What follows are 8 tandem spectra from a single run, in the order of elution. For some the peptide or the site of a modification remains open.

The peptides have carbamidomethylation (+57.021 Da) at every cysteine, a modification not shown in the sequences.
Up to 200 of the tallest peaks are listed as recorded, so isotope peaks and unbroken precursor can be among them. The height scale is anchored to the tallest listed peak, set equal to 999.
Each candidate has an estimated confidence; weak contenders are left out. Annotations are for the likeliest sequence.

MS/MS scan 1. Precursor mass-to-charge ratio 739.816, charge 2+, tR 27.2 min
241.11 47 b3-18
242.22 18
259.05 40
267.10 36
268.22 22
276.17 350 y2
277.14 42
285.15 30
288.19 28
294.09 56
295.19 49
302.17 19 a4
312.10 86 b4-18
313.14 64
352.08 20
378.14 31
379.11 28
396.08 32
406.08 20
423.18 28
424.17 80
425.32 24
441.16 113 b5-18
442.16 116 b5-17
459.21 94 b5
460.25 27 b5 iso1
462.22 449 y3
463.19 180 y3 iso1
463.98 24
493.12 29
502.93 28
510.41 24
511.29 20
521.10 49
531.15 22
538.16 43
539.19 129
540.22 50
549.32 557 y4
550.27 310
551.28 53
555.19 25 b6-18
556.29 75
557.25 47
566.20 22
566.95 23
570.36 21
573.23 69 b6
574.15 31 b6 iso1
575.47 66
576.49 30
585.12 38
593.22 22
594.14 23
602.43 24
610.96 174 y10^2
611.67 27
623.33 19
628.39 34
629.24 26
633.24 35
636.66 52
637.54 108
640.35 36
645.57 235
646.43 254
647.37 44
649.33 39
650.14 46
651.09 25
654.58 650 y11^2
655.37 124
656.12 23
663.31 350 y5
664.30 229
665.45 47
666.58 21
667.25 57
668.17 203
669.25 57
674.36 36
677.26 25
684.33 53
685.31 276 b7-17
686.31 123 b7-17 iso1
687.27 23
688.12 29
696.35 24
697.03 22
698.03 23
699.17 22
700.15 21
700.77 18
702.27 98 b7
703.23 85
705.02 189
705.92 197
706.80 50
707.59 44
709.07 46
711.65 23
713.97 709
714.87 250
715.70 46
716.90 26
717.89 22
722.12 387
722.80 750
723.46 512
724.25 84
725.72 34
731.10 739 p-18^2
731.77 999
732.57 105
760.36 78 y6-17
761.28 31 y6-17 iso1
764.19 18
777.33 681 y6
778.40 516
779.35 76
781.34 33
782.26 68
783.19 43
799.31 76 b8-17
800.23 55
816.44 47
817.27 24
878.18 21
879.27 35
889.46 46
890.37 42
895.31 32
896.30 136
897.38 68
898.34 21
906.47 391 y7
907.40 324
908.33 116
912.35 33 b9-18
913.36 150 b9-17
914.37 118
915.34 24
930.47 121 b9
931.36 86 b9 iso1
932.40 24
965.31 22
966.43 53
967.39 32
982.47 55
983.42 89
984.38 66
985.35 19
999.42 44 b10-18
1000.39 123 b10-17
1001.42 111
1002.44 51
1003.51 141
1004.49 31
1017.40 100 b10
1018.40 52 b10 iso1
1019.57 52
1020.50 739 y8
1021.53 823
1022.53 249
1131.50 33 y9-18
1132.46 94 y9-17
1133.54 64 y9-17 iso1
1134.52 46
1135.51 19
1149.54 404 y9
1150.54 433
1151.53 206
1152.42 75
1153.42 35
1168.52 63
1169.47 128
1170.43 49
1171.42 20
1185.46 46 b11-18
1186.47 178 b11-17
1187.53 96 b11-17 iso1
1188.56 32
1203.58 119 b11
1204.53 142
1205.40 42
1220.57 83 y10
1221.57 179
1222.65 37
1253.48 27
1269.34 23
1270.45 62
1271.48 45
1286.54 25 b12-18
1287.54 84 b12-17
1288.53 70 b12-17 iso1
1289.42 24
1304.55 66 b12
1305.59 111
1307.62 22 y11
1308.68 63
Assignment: GNSAENENNSWTR
Chance of being right: 99%
Alternative assignments: n/a

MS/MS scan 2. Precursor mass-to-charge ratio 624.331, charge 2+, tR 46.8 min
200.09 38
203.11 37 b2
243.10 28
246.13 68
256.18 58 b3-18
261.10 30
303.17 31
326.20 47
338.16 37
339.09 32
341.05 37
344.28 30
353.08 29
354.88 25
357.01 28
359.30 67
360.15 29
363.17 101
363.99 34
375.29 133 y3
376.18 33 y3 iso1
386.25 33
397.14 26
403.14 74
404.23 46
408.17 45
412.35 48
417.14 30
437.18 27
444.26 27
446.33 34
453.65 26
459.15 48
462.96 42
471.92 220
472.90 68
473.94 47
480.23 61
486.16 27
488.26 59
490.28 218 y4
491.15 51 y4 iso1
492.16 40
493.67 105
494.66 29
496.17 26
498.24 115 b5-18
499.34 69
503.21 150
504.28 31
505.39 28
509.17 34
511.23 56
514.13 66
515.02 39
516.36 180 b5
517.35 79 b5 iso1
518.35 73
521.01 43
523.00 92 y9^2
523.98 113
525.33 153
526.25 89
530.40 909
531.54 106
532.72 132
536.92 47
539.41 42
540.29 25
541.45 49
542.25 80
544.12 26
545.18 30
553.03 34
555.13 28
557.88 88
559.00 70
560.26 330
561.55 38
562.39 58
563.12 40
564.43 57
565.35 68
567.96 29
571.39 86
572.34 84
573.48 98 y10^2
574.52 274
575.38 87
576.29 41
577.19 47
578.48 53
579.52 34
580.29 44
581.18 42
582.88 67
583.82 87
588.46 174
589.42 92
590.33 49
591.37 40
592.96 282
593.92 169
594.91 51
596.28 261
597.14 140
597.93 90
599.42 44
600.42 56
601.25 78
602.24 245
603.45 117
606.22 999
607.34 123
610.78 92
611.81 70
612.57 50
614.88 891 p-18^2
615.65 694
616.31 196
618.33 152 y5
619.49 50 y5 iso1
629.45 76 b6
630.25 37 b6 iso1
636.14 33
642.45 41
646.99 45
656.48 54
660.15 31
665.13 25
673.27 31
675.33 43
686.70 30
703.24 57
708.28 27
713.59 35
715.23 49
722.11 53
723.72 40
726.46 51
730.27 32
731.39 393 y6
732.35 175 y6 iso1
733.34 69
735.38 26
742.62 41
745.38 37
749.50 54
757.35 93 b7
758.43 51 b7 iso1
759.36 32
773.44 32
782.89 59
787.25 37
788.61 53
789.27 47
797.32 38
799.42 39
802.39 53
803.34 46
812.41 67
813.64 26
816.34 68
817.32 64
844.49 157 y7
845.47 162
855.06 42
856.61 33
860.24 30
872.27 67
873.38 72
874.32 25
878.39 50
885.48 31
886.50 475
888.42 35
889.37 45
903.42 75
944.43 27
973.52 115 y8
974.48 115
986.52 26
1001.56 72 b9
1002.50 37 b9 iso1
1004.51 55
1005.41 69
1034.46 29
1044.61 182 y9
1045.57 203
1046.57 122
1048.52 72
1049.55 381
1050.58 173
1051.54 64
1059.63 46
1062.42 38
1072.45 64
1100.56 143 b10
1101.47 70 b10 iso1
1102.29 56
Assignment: TTAEIIQDEVK selected as M+1
Chance of being right: 99%
Alternative assignments: n/a

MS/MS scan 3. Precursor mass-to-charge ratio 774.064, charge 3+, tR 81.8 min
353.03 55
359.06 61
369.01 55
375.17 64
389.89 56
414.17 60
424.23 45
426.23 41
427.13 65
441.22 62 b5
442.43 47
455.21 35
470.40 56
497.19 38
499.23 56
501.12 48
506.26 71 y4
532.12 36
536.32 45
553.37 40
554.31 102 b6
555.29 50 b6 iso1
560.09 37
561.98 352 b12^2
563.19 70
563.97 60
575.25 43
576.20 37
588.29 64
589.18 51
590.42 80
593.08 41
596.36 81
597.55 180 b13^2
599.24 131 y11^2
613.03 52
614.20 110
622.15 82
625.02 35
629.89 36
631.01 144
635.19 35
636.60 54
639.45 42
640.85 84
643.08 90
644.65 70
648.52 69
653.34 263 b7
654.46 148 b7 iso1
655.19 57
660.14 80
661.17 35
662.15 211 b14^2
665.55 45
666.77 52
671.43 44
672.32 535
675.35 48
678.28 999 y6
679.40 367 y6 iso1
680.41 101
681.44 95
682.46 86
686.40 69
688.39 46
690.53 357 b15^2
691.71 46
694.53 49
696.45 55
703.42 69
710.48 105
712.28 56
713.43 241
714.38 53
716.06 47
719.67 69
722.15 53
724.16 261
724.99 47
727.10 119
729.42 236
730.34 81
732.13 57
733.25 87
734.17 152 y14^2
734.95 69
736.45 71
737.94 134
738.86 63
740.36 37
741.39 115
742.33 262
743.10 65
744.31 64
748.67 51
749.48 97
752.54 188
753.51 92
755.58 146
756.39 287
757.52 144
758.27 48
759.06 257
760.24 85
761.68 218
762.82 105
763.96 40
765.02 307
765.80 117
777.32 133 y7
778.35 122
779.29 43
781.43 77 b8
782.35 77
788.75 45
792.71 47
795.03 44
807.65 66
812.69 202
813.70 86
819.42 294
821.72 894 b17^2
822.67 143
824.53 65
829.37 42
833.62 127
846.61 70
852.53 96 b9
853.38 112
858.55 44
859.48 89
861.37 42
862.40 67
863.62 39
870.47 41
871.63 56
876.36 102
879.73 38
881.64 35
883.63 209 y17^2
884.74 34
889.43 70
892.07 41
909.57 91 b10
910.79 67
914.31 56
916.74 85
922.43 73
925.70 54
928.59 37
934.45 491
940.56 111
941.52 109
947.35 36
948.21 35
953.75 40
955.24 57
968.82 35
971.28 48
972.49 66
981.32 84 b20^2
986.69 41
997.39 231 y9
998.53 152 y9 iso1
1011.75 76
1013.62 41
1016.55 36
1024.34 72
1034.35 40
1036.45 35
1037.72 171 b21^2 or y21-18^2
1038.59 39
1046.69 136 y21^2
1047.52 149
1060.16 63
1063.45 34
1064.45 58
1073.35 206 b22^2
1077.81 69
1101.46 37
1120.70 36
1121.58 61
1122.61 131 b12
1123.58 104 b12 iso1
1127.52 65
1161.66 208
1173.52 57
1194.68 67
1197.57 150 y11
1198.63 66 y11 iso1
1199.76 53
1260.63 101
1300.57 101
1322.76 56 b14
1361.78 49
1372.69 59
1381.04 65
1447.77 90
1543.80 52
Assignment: QVAAALVQAGNVAEGYVN[Deamidated]GM[Oxidation]LAR selected as M+1
Chance of being right: 35%
Alternative assignments: n/a

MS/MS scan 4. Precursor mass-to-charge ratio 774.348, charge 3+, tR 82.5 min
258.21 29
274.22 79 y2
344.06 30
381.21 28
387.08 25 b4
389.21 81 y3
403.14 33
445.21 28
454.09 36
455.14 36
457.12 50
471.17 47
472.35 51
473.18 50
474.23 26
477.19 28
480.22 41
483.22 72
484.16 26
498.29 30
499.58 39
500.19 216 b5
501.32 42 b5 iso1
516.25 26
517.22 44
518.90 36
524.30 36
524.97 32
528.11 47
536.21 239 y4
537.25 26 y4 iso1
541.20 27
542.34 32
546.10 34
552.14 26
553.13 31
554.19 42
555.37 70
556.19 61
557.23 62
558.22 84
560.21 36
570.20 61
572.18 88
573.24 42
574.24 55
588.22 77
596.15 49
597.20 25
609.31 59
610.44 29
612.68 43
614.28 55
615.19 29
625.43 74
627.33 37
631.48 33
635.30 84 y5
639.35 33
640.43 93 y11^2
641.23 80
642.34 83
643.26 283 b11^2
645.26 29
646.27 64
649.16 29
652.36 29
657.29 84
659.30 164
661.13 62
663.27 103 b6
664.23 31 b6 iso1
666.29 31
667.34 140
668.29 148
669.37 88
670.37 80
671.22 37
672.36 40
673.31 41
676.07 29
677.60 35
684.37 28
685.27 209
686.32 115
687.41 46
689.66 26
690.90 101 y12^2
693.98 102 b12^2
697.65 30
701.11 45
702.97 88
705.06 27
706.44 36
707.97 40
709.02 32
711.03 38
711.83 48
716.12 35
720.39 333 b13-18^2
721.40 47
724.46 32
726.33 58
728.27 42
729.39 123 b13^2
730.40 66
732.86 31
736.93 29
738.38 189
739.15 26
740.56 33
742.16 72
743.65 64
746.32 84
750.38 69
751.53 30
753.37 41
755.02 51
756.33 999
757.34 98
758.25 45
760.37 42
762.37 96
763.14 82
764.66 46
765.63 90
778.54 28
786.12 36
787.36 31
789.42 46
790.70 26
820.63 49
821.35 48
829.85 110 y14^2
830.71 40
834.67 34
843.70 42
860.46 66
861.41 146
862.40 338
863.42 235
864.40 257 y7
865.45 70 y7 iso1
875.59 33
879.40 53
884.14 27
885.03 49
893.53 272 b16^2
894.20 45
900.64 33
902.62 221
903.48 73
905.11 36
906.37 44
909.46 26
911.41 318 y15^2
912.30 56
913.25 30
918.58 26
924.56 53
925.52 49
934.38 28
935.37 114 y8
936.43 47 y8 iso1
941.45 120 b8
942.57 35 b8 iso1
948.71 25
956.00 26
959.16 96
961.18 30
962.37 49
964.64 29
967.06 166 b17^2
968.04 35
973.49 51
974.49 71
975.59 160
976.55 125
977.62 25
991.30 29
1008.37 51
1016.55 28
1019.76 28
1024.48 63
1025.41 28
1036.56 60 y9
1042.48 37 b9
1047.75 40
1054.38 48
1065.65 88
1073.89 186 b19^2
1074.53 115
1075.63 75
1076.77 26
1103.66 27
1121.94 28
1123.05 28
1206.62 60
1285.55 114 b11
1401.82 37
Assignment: ASNNIYDYTNETANDVFDVR
Chance of being right: 99%
Alternative assignments: n/a

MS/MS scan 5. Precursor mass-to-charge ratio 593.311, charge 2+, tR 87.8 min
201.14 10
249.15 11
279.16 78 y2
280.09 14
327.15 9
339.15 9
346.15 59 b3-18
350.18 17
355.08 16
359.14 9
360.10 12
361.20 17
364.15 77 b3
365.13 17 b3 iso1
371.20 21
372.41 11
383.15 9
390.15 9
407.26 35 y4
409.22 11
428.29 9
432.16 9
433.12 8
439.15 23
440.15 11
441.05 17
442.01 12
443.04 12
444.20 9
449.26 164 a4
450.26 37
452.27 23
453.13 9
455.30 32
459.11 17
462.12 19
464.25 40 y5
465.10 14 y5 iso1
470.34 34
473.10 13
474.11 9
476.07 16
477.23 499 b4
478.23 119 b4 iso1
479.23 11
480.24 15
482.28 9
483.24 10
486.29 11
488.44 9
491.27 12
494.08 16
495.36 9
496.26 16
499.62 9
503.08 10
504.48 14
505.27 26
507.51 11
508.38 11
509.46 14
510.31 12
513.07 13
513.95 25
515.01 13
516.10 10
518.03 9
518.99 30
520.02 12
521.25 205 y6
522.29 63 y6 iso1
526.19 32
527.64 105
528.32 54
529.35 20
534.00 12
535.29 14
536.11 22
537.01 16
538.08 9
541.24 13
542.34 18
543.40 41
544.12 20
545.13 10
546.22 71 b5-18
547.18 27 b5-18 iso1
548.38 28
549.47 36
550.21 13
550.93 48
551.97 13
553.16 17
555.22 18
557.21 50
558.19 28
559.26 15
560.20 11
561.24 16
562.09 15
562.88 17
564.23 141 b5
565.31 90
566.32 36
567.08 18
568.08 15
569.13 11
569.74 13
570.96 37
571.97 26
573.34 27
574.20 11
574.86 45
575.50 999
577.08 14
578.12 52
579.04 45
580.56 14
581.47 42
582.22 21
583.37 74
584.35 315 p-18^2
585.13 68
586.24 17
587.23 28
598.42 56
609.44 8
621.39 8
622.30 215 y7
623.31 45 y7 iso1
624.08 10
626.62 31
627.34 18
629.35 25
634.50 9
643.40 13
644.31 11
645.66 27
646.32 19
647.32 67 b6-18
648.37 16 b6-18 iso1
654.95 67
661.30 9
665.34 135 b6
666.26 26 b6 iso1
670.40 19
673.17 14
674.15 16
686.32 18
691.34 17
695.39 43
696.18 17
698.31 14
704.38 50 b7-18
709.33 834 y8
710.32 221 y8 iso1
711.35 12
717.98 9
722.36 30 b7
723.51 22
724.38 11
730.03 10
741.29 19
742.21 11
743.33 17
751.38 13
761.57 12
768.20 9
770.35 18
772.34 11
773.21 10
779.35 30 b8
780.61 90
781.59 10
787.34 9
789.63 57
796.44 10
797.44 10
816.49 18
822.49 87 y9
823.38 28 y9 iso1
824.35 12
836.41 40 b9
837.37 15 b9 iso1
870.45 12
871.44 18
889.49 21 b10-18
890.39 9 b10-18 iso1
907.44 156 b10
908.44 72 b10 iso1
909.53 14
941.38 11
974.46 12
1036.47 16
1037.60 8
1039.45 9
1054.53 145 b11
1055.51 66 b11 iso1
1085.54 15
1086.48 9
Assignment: ISYISTGGGAFL
Chance of being right: 99%
Alternative assignments: n/a

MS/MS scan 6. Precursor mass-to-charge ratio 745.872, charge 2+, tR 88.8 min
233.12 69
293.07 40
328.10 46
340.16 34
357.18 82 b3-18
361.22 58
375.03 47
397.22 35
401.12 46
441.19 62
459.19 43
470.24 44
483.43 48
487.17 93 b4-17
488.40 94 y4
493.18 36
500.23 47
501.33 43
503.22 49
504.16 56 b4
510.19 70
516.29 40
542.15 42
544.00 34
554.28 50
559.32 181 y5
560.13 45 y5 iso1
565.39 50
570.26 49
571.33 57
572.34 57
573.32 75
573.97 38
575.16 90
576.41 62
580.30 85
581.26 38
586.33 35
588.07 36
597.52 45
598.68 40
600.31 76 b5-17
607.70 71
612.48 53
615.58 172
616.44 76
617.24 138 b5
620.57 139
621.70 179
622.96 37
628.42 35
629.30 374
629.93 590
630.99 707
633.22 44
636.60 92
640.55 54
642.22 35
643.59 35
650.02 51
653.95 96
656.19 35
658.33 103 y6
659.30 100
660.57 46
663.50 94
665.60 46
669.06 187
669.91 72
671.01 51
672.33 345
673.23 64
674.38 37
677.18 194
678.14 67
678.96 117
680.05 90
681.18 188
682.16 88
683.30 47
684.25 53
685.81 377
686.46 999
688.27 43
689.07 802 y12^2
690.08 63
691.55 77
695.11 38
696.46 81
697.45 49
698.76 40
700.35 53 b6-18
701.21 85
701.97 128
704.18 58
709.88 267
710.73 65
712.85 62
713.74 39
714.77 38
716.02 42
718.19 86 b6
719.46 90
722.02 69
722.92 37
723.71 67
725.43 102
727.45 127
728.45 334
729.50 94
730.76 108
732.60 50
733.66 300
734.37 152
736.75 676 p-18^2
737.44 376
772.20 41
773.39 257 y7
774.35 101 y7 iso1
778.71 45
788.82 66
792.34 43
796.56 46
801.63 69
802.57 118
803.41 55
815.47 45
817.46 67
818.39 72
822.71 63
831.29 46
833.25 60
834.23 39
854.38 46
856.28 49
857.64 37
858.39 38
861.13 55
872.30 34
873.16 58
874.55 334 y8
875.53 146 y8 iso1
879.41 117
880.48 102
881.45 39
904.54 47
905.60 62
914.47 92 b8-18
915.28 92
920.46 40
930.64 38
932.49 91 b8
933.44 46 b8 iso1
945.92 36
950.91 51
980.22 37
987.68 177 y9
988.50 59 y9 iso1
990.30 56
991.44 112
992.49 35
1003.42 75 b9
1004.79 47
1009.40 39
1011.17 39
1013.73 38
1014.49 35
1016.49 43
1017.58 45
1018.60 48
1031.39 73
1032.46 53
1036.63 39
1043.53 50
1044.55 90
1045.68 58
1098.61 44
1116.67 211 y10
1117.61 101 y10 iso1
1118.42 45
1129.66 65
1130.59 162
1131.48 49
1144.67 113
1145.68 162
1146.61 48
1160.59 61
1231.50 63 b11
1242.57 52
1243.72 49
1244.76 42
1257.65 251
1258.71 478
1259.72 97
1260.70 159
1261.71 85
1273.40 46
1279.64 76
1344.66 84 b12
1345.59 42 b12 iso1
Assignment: NPM[Dioxidation]ELTDVADLLK
Chance of being right: 90%
Alternative assignments: n/a

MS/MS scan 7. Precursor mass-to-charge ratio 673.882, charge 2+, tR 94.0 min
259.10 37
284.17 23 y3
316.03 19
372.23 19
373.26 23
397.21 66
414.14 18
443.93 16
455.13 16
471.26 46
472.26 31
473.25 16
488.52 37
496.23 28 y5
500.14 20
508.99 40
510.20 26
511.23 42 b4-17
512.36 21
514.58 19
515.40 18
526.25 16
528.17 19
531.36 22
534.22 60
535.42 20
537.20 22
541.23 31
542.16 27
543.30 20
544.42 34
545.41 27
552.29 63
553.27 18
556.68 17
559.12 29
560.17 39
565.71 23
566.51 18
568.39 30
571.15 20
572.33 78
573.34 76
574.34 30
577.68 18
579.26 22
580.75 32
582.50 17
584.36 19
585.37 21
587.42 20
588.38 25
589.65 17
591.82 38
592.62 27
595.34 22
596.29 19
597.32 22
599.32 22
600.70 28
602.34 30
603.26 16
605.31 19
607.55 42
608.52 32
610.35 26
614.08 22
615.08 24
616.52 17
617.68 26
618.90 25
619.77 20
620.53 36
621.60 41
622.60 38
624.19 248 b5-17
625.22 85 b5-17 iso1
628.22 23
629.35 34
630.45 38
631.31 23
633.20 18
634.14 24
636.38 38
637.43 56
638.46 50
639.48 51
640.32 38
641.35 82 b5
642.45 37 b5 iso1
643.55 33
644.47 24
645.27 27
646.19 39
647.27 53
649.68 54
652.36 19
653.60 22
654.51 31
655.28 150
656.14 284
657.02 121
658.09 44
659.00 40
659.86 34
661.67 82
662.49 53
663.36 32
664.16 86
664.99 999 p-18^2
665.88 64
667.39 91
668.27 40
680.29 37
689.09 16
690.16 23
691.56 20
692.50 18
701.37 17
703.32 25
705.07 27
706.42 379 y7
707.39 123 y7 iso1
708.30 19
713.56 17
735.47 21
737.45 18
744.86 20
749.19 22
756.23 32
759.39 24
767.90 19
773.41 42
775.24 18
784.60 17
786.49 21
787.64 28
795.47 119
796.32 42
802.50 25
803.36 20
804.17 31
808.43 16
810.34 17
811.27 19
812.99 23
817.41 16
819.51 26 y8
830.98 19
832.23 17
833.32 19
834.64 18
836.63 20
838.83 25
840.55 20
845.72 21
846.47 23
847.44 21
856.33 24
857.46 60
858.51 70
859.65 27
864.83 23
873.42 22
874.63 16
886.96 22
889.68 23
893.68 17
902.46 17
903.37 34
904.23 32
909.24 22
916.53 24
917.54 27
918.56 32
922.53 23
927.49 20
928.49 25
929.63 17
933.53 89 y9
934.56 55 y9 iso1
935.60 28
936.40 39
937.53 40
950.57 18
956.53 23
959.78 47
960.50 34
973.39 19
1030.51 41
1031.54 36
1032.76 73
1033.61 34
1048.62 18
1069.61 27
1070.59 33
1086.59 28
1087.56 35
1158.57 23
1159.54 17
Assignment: QWVNLPLVLHGA
Chance of being right: 95%
Alternative assignments: n/a

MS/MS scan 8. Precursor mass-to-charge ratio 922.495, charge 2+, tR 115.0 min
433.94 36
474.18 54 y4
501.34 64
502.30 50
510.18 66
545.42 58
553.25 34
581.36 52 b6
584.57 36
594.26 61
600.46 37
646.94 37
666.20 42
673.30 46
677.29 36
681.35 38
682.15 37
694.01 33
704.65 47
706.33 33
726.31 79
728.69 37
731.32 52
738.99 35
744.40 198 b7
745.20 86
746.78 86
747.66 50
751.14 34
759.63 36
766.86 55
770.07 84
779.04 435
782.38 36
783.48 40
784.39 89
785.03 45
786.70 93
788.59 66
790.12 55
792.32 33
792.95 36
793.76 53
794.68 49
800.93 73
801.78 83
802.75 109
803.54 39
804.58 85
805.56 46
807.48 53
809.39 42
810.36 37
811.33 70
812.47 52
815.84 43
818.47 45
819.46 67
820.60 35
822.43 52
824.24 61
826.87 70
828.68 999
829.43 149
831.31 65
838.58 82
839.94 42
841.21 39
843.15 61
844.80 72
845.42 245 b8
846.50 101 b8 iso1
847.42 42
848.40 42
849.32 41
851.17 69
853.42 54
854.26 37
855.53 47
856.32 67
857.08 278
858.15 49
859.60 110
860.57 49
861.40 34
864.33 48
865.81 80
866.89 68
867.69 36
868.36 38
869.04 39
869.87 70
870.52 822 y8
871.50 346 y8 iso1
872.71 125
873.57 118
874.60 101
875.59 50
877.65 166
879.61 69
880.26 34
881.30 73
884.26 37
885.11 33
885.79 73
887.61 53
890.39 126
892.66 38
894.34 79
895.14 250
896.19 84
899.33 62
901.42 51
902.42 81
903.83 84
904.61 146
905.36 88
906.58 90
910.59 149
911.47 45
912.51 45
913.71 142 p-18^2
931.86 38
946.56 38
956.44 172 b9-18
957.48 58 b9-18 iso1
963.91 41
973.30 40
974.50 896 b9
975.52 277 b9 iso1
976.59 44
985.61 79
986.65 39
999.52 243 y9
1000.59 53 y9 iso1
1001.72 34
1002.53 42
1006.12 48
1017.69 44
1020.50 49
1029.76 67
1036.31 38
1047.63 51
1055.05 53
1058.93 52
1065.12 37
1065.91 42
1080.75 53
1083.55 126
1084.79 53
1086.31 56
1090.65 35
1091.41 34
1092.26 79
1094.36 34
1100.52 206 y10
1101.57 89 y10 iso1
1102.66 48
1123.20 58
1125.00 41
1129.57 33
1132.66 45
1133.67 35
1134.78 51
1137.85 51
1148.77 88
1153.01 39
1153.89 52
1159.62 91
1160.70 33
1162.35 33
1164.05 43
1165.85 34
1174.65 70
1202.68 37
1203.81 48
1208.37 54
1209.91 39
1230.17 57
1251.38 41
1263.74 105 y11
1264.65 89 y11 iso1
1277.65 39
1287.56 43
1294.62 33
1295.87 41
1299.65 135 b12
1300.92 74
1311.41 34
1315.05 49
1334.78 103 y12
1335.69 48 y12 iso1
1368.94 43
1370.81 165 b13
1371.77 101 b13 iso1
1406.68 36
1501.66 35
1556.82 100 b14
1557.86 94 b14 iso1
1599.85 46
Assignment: VIPSIAYTEPEVAWVGL
Chance of being right: 99%
Alternative assignments: n/a

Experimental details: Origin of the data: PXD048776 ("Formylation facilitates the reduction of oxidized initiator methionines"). Species of origin: Escherichia coli. Conditions of this sample: method: C18 nanoLC, Orbitrap Fusion Lumos, positive mode, DDA CID. The sample was digested using trypsin. Note that fragmentation was by CID. Low-resolution MS/MS; allow 0.5 m/z on fragment masses.